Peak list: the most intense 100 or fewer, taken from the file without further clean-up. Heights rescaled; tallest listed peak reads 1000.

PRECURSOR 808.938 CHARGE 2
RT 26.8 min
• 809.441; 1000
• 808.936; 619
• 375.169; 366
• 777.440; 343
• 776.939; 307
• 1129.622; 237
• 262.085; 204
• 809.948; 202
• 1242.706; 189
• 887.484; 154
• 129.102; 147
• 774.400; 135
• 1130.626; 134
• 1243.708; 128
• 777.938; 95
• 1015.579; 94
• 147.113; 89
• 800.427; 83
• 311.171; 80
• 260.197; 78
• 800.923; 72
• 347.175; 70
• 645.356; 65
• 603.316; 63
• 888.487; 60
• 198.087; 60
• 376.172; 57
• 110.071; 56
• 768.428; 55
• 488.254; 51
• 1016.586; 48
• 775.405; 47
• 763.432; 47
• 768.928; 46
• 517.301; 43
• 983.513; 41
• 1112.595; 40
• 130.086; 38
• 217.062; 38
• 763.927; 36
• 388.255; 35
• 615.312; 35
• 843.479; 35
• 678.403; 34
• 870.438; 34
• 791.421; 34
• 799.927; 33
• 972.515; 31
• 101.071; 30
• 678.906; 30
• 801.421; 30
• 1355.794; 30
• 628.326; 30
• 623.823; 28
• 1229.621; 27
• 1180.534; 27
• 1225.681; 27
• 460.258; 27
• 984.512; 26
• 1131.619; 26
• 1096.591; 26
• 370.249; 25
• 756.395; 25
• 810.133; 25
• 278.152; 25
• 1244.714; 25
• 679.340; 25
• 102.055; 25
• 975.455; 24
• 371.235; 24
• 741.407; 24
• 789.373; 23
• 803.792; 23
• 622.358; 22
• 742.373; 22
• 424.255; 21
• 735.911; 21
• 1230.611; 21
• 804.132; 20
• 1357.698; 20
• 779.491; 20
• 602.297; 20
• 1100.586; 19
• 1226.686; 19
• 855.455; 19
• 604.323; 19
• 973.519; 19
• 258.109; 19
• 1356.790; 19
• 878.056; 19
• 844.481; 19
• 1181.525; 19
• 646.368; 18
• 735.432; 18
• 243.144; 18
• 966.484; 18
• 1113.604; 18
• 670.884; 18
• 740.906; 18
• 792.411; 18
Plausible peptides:
1) M[Oxidation]NIINKIEQEQLK [99%]
Modified residues: oxidation on M1; Elemental formula: C69H121N19O23S; Intensity explained: 85%; Bond coverage: 11 of 12; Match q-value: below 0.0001; Protein: Large ribosomal subunit protein bL19 (rplS, B2UM93); Organism: Akkermansia muciniphila
Fragment ions: 101.07 (imm(Q)) | 102.06 (imm(E)) | 129.10 (y1-18) | 130.09 (y1-17) | 147.11 (y1) | 198.09 (b2-64) | 243.14 (internal-NK) | 258.11 (internal-EQ) | 260.20 (y2) | 262.09 (b2) | 311.17 (b3-64) | 347.18 (a3) | 375.17 (b3) | 376.17 (b3 M+1) | 388.26 (y3) | 424.26 (b4-64) | 460.26 (a4) | 488.25 (b4) | 517.30 (y4) | 602.30 (b5) | 615.31 (b10^2) | 628.33 (y5-17) | 645.36 (y5) | 678.40 (y11^2) | 678.91 (y11^2 M+1) | 679.34 (b11^2) | 756.40 (y6-18) | 774.40 (y6) | 775.41 (y6 M+1) | 776.94 (precursor-64^2) | 777.44 (precursor-64^2 M+1) | 777.94 (precursor-64^2 M+2) | 799.93 (precursor-18^2) | 800.43 (precursor-17^2) | 800.92 (precursor-17^2 M+1) | 801.42 (precursor-17^2 M+2) | 808.94 (precursor^2) | 809.44 (precursor^2 M+1) | 809.95 (precursor^2 M+2) | 843.48 (b7) | 844.48 (b7 M+1) | 887.48 (y7) | 888.49 (y7 M+1) | 972.52 (b8) | 973.52 (b8 M+1) | 1015.58 (y8) | 1016.59 (y8 M+1) | 1100.59 (b9) | 1112.60 (y9-17) | 1113.60 (y9-17 M+1) | 1129.62 (y9) | 1130.63 (y9 M+1) | 1225.68 (y10-17) | 1226.69 (y10-17 M+1) | 1229.62 (b10) | 1242.71 (y10) | 1243.71 (y10 M+1) | 1244.71 (y10 M+2) | 1355.79 (y11) | 1356.79 (y11 M+1)

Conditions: Material from Akkermansia muciniphila ATCC BAA-835 was analysed. Sample conditions: strain: MucT (ATCC BAA-835); material: cells; medium: basal medium; treatment: vehicle control; time: 21 h. Proteins were cut into peptides with trypsin. MS/MS on Orbitrap Exploris 480, fragmentation by HCD.